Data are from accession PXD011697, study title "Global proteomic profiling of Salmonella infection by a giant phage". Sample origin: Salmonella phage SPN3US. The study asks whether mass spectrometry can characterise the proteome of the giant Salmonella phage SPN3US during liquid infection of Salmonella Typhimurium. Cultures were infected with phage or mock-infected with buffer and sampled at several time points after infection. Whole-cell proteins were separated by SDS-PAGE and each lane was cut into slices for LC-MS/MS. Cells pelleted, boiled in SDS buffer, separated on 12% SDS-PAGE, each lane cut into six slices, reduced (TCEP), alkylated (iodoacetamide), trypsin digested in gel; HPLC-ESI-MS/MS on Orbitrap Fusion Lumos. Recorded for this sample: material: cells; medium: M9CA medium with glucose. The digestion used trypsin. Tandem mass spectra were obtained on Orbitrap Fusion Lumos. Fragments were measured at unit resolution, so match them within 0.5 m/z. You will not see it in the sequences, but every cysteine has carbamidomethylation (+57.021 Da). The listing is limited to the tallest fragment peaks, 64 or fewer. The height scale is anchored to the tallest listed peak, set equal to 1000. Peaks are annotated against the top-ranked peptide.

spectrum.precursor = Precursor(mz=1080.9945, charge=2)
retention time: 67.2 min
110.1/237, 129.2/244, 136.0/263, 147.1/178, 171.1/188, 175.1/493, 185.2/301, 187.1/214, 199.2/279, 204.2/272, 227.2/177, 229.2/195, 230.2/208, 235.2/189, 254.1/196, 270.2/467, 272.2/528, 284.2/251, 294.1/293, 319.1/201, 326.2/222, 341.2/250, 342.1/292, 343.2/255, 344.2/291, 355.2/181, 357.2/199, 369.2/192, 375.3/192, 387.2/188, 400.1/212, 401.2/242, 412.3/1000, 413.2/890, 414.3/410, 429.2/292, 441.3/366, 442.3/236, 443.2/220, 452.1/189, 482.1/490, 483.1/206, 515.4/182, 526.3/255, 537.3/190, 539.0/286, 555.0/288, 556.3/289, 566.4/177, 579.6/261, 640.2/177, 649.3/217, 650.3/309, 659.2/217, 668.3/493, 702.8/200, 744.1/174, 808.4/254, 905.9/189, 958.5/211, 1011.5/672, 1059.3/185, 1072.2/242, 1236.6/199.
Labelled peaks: y1 +K 147.1 | y2 +G 204.2 | y3 +N(deam) 319.1 | y4 +Y 482.1 | y6 +AD 668.3 | y9 +PFV 1011.5 | b2 +GL 171.1 | b3 +T 272.2 | y1-H2O 129.2 | y2-NH3 187.1 | y6-H2O 650.3 | b3-H2O 254.1 | b4-H2O 401.2 | precursor-H2O²⁺ 1072.2 | immonium Y 136.0 | y4 13C 483.1
Hits: {"GLTM(ox)SSEPPAYPFVADYN(deam)GK": "90%"}
Chemical formula: C97H141N21O33S; Calculated mass: 2159.9721 Da; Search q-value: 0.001; Protein match: Putative virion structural protein 13 (SPN3US_0146, G5DEN9); Residues whose order the peaks leave open: G1-L2, M4-Y11, P12-V14, A15-D16